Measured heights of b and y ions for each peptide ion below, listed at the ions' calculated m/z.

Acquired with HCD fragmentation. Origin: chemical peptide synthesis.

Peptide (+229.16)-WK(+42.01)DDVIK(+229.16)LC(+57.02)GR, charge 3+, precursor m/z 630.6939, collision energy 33
[175.119, 7] (y1)
[232.140, 4] (y2)
[392.171, 3] (y3)
[408.708, 4] (b4^2)
[416.250, 11] (b1)
[431.760, 4] (y5^2)
[488.302, 5] (y6^2)
[505.255, 7] (y4)
[537.836, 100] (y7^2)
[586.355, 8] (b2)
[595.350, 61] (y8^2)
[652.863, 7] (y9^2)
[693.413, 28] (b7^2)
[701.382, 31] (b3)
[737.916, 16] (y10^2)
[749.955, 14] (b8^2)
[816.409, 46] (b4)
[829.971, 7] (b9^2)
[858.481, 15] (b10^2)
[862.513, 3] (y5)

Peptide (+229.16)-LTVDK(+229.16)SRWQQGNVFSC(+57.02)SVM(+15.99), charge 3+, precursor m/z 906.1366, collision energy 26
[166.053, 100] (y1)
[265.122, 47] (y2)
[343.254, 9] (b1)
[352.154, 22] (y3)
[512.184, 16] (y4)
[599.216, 16] (y5)
[629.898, 9] (b7^2)
[658.397, 28] (b4)
[746.285, 10] (y6)
[786.967, 12] (b9^2)
[936.528, 28] (b12^2)
[986.062, 36] (b13^2)
[1030.006, 17] (y15^2)
[1059.597, 57] (b14^2)
[1103.113, 26] (b15^2)
[1183.128, 10] (b16^2)
[1187.578, 5] (y18^2)
[1226.644, 28] (b17^2)
[1276.178, 22] (b18^2)

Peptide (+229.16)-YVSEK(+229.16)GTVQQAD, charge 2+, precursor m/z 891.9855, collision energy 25
[134.045, 2] (y1)
[205.082, 3] (y2)
[333.140, 6] (y3)
[393.234, 18] (b1)
[461.199, 9] (y4)
[492.302, 17] (b2)
[561.832, 5] (b6^2)
[579.334, 3] (b3)
[612.355, 11] (b7^2)
[661.890, 22] (b8^2)
[708.377, 12] (b4)
[718.337, 4] (y7)
[725.919, 43] (b9^2)
[789.948, 83] (b10^2)
[825.467, 100] (b11^2)
[1065.635, 5] (b5)
[1075.594, 7] (y8)
[1204.637, 2] (y9)
[1223.704, 4] (b7)
[1291.669, 7] (y10)
[1322.772, 9] (b8)
[1390.738, 5] (y11)
[1450.831, 3] (b9)